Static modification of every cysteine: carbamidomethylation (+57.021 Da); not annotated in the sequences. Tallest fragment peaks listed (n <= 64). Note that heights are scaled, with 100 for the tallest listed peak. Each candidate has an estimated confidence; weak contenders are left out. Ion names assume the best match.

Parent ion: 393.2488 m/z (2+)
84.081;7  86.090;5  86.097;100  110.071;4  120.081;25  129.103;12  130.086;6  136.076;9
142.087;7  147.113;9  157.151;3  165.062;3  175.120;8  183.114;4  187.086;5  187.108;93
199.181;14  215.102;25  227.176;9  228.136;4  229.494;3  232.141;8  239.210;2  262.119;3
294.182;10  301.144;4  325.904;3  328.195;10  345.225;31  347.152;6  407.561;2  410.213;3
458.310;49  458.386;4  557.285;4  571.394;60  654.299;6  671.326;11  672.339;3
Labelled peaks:
| m/z | ion |
|---|---|
| 175.120 | y(1) +R |
| 232.141 | y(2) +G |
| 345.225 | y(3) +L |
| 458.310 | y(4) +L |
| 571.394 | y(5) +I |
| 215.102 | b(2) +DV |
| 328.195 | y(3)-NH3 |
| 187.108 | a(2) |
| 199.181 | internal IL-CO |
| 227.176 | internal IL |
| 86.097 | immonium L/I |
Top candidate: DVILLGR (0.98)
PTMs: none | Molecular formula: C35H64N10O10 | Bond coverage: 5 of 6 | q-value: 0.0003 | Precursor neutral mass: 784.483 Da | Order not fixed by the main ion series: D1-V2

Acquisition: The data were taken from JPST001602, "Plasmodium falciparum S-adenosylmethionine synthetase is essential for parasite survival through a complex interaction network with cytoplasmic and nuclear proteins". Conditions of this sample: organism: Plasmodium falciparum; strain: NF54; extract: streptavidin pull-down of biotinylated proteins; method: nanoLC-MS/MS Orbitrap Exploris 480 DDA positive mode. Proteins were cut into peptides with trypsin. Tandem mass spectra were obtained by HCD.